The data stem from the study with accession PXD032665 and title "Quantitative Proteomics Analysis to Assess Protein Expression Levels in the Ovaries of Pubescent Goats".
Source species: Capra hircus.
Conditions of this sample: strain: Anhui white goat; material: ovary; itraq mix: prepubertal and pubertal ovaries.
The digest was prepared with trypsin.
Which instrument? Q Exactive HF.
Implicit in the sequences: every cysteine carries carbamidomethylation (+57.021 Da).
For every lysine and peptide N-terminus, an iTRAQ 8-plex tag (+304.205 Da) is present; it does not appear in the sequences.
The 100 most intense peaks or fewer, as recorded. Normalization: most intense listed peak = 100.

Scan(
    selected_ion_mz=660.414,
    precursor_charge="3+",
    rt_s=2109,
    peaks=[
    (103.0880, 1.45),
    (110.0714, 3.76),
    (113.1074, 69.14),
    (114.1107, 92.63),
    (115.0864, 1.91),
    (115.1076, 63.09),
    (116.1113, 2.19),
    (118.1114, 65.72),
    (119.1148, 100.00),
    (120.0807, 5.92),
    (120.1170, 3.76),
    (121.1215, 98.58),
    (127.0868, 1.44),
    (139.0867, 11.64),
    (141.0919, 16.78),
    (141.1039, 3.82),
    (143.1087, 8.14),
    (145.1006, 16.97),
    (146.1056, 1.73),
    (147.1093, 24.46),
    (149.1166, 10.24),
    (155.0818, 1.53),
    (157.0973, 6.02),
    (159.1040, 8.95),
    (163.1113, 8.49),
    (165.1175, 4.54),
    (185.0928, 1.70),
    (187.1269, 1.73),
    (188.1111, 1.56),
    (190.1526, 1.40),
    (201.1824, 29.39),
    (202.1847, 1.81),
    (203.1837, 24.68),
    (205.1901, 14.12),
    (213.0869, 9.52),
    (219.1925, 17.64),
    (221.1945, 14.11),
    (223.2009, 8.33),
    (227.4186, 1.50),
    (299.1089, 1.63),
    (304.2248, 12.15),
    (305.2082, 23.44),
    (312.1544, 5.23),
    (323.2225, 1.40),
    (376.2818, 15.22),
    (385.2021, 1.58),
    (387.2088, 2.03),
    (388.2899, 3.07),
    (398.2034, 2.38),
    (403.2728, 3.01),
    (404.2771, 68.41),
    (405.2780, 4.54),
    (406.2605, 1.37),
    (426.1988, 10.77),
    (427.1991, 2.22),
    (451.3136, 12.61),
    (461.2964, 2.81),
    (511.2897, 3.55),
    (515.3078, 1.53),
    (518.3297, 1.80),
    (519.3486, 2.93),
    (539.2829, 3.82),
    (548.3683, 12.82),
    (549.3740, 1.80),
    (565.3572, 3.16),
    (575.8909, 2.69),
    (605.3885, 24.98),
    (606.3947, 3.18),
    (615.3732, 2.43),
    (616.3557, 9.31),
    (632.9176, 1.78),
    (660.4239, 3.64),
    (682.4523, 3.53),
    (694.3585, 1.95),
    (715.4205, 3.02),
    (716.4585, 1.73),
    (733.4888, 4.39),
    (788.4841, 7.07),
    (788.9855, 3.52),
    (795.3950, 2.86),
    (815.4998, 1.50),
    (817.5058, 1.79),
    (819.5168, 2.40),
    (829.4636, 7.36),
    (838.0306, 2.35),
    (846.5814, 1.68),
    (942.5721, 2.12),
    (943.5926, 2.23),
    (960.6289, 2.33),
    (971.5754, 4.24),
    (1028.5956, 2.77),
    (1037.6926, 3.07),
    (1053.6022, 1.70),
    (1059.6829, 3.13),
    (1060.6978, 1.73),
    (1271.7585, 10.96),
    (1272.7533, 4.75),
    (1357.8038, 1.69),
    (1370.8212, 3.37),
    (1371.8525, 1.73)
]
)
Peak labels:
| m/z | ion |
|---|---|
| 451.3136 | y1 |
| 548.3683 | y2 |
| 605.3885 | y3 |
| 1037.6926 | y4 |
| 519.3486 | y4(2+) |
| 575.8909 | y5(2+) |
| 632.9176 | y6(2+) |
| 682.4523 | y7(2+) |
| 788.4841 | y9(2+) |
| 404.2771 | b1 |
| 616.3557 | b3 |
| 715.4205 | b4 |
| 829.4636 | b5 |
| 942.5721 | b6 |
| 1357.8038 | b7-NH3 |
| 376.2818 | a1 |
| 312.1544 | internal PDV |
| 426.1988 | internal PDVN |
| 539.2829 | internal PDVNI |
| 971.5754 | internal PDVNIK |
| 113.1074 | reporter ion |
| 114.1107 | reporter ion |
| 115.1076 | reporter ion |
| 116.1113 | reporter ion |
| 118.1114 | reporter ion |
| 119.1148 | reporter ion |
| 120.1170 | reporter ion |
| 121.1215 | reporter ion |
| 405.2780 | b1+i |
| 427.1991 | internal PDVN+i |
| 549.3740 | y2+i |
| 606.3947 | y3+i |
| 788.9855 | y9(2+)+i |
Top candidate: VPDVNIKGPK
Posterior probability: 99%
Modified residues: only the fixed ones
Formula: C69[13C]21H155N22[15N]3O23
Calculated monoisotopic mass: 1978.2343 Da
Bonds covered: 8 of 9
Measured neutral mass: 1978.220 Da